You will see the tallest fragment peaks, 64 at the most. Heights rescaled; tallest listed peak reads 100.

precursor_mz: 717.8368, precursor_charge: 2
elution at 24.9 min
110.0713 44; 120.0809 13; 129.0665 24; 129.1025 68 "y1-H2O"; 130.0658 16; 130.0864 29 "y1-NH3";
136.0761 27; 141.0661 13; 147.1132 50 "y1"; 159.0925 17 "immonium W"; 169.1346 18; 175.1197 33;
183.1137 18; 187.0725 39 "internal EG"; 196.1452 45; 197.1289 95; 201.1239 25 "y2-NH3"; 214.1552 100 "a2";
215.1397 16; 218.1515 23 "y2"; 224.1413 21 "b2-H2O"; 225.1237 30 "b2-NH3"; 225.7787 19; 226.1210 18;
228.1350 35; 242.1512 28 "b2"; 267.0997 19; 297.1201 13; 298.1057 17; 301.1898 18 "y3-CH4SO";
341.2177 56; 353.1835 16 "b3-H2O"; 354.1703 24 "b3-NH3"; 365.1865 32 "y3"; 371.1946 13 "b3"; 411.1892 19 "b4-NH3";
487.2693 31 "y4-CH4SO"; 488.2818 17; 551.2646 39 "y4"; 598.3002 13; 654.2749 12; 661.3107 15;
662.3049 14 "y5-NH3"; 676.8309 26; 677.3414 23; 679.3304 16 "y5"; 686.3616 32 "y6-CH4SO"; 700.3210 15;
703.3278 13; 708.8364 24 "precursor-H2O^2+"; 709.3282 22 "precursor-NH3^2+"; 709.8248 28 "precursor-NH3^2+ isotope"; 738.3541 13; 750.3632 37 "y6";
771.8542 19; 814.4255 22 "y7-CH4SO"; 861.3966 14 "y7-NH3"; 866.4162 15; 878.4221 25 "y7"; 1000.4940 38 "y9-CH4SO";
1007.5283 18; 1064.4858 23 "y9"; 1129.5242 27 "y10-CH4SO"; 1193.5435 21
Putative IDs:
- QLEGEQAQWM[+15.9949]AK, 99%
Elemental formula: C61H95N17O21S; Calculated mass: 1433.6609 Da; Precursor mass error: -1.3 ppm; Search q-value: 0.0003; Stretches of unproven order: Q1-L2, G4-E5

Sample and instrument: Proteolysis was carried out with trypsin. For these spectra the fragmentation method was HCD.